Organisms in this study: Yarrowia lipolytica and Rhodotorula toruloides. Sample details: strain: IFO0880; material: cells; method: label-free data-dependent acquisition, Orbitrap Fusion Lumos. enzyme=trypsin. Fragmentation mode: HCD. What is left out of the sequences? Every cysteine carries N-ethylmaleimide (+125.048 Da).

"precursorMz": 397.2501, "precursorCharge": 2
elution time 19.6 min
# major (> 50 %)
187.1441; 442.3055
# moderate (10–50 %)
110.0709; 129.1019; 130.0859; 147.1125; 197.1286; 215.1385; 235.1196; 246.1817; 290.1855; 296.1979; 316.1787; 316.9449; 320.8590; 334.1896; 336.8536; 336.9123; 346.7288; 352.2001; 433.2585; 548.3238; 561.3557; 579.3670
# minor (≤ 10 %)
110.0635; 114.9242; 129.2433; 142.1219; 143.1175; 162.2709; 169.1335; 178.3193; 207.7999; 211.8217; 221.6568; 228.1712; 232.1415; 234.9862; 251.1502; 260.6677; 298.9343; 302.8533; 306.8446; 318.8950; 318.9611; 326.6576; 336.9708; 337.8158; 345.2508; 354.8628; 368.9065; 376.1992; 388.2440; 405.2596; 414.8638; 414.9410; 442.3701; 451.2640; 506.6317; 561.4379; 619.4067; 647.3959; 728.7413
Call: TLHPVVK 99%
Chemical formula: C37H64N10O9
Calculated mass: 792.4858 Da
Intensity explained: 67%
Bonds covered: 6 of 6
Source protein: BY PROTMAP: gi|472587604|gb|EMS25100.1| mRNA processing-related protein [Rhodosporidium toruloides NP11] gi|647398653|emb|CDR42756.1| RHTO0S07e03796g1_1 [Rhodosporidium toruloides] (FGENESH: predicted gene_7.95, A0A0K3CDQ3)
Position in protein: 220-226
Order not fixed by the main ion series: none
Identified fragments: a2 (187.1441), y4 (442.3055), y5 (579.3670), immonium H (110.0709), y5 2+ (290.1855), b3 (352.2001), y1 (147.1125), y2 (246.1817), y1-H2O (129.1019), y1-NH3 (130.0859), b3-H2O (334.1896), b2-H2O (197.1286), internal HP (235.1196), internal PVV (296.1979), internal HPVV (433.2585), y6 2+ (346.7288), b5 (548.3238), b2 (215.1385), y3 (345.2508), internal LH (251.1502), b6 (647.3959), p-H2O 2+ (388.2440), y2-H2O (228.1712), y4 2+ (221.6568)